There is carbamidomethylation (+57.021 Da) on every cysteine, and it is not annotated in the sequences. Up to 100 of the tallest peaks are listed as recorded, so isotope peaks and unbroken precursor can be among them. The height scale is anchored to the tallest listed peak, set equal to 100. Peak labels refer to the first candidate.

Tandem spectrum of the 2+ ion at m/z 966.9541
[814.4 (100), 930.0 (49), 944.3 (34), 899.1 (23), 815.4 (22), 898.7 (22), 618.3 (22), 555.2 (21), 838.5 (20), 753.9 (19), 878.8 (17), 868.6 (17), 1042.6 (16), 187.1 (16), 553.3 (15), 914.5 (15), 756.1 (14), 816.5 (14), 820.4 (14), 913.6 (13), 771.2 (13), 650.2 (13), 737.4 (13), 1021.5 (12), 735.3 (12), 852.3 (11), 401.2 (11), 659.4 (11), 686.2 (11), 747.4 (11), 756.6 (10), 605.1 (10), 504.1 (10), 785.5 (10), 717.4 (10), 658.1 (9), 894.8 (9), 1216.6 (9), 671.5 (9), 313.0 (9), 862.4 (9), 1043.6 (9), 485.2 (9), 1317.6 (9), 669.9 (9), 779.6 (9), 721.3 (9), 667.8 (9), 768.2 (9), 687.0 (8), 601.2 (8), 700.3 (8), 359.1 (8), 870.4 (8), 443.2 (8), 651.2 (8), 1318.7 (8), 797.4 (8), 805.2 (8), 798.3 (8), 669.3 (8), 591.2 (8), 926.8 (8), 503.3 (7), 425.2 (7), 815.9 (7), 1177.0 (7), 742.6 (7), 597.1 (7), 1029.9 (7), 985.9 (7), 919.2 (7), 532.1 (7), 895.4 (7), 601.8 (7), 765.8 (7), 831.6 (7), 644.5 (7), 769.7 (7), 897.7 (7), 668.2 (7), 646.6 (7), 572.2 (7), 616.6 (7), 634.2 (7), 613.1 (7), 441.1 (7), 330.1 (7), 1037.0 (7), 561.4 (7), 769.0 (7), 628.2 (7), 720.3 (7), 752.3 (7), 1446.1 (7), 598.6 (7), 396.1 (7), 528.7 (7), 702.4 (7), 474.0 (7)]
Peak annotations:
* 187.1 = b2
* 401.2 = b4
* 485.2 = y4-H2O
* 503.3 = y4
* 601.2 = y5-NH3
* 618.3 = y5
* 659.4 = y12++
* 700.3 = b7-NH3
* 717.4 = y6 or b7
* 797.4 = y7-NH3
* 814.4 = y7
* 815.4 = y7 isotope
* 895.4 = y8-H2O
* 913.6 = y8
* 1042.6 = y9
* 1043.6 = y9 isotope
* 1216.6 = y11 or b12
* 1317.6 = y12
* 1318.7 = y12 isotope
Assignment: ADVDSQTSSEVPVDENLK (99%)
Modifications: none | Elemental formula: C79H129N21O35 | Theoretical neutral mass: 1931.8960 Da | Precursor error: -1.2 ppm | Intensity explained: 26% | From protein: Tetratricopeptide TPR_2 (Tery_3314, Q10ZA6) | Protein's organism: Trichodesmium erythraeum | Precursor neutral mass: 1931.894 Da | Stretches of unproven order: A1-D2, V3-D4, S5-Q6, T7-S9, P12-V13, E15-K18

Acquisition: The sample analysed here came from Trichodesmium erythraeum IMS101. Recorded for this sample: strain: IMS101. The digestion used trypsin. Tandem mass spectra were obtained on Orbitrap Fusion. Low-resolution MS/MS; allow 0.5 m/z on fragment masses.